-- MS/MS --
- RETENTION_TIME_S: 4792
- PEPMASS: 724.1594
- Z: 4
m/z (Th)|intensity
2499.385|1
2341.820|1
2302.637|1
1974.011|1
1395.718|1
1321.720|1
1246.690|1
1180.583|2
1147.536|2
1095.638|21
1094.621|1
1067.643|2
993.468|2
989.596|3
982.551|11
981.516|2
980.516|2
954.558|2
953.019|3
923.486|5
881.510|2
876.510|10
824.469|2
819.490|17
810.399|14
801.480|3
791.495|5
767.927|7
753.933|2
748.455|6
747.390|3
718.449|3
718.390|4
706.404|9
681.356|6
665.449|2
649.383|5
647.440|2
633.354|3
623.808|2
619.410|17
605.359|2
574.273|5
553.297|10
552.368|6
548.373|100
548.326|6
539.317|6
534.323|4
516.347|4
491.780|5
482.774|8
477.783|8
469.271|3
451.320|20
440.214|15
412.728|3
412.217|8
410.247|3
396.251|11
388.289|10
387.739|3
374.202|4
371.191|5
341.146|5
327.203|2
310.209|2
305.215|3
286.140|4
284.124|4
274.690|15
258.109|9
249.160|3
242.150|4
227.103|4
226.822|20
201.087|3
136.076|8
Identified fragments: 451.320 [y1], 548.373 [y2], 274.690 [y2++], 619.410 [y3], 310.209 [y3++], 748.455 [y4], 876.510 [y6], 989.596 [y7], 1246.690 [y9], 1094.621 [y18++], 649.383 [b3], 706.404 [b4], 819.490 [b5], 410.247 [b5++], 982.551 [b6], 491.780 [b6++], 1095.638 [b7], 548.326 [b7++], 718.390 [b11++], 767.927 [b12++], 824.469 [b13++], 953.019 [b15++], 516.347 [b2-H2O], 801.480 [b5-H2O], 482.774 [b6-H2O++], 539.317 [b7-H2O++], 791.495 [a5], 954.558 [a6], 1067.643 [a7], 201.087 [int(AE)], 227.103 [int(PE)], 242.150 [int(IQ)], 258.109 [int(QE)], 284.124 [int(PEG)], 286.140 [int(DGI)], 327.203 [int(GGVI)], 341.146 [int(PEGG)], 371.191 [int(IQE)], 440.214 [int(PEGGV)], 553.297 [int(PEGGVI)], 605.359 [int(K(tmtpro)DG)], 136.076 [Y immonium], 305.215 [cleaved tag]
Hits:
1. TK(tmtpro)DGIYLPEGGVIQEIGAEAPK(tmtpro) - 99%
Modified residues: a TMTpro tag on K2 and a TMTpro tag on K22
Formula: C118[13C]14H215N27[15N]4O40
Calculated mass: 2892.6094 Da
Mass error: -0.3 ppm
Protein: Copper-containing nitrite reductase (Bd2608, Q6MK08)
Protein's organism: Bdellovibrio bacteriovorus
Observed mass: 2892.608 Da
Order taken from the database: T1-D3, P8-G11, Q14-E15, G17-A18

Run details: Digest: trypsin. Instrument of acquisition: Orbitrap Fusion Lumos.